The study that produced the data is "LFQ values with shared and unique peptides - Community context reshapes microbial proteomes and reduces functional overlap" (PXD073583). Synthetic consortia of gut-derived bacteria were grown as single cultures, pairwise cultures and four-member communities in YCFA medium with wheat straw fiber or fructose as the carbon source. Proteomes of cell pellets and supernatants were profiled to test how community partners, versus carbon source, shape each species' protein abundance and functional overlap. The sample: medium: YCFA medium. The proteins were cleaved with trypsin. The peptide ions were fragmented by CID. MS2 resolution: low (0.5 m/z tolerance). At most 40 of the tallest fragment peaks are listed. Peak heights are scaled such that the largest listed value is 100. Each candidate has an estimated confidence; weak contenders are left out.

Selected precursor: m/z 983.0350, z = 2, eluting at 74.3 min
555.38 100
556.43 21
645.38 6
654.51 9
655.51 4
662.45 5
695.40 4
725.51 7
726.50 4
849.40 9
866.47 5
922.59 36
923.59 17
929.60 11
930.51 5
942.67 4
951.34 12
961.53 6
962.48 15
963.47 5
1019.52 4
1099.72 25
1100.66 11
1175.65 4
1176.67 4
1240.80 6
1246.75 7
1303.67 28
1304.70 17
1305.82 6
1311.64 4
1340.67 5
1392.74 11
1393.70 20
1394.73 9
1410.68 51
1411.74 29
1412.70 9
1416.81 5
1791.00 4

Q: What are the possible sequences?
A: LGYTNLGFLGGM[+15.9949]AVPAVIR
How sure: near certain, 99%

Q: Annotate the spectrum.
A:
- y5, 555.38
- b14, 1410.68
- b14 iso1, 1411.74
- y13, 1303.67
- y11, 1099.72
- y5 iso1, 556.43
- b14-NH3, 1393.70
- y13 iso1, 1304.70
- b9-NH3, 962.48
- y11 iso1, 1100.66
- b14-H2O, 1392.74
- y9, 929.60
- b8-NH3, 849.40
- y6, 654.51
- b14-NH3 iso1, 1394.73
- y12, 1246.75
- y7, 725.51
- b6-NH3, 645.38
- b12, 1240.80
- b9-H2O, 961.53
- b9-NH3 iso1, 963.47
- y14, 1416.81
- y9 iso1, 930.51
- b6, 662.45
- b8, 866.47
- b10-NH3, 1019.52
- b13, 1311.64
- b18, 1791.00
- y6 iso1, 655.51
- y7 iso1, 726.50